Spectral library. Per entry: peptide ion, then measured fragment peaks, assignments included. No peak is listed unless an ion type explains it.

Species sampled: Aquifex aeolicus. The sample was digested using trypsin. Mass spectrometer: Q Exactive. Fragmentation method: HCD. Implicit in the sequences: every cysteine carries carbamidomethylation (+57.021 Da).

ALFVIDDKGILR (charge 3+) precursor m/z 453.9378
157.133/9999 = a2
175.119/2281 = y1
185.128/2722 = b2
219.149/6855 = int. FV-CO
247.143/3049 = int. FV
288.202/1316 = y2
351.217/2154 = y6++
408.732/2697 = y7++
458.307/1529 = y4
465.274/6098 = y8++
514.804/1232 = y9++
586.405/3681 = y5
588.342/2695 = y10++
701.430/2556 = y6
816.455/7211 = y7
929.535/5497 = y8
ID confidence: 99%

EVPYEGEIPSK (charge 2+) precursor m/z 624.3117
201.123/7422 = a2
229.117/2118 = b2
331.197/6405 = y3
444.282/1722 = y4
447.186/1084 = int. PYEG
510.256/9999 = y9++
576.230/2087 = int. PYEGE
630.353/2479 = y6
689.317/2397 = int. PYEGEI
759.389/5658 = y7
922.450/5500 = y8
1019.500/3546 = y9
ID confidence: 99%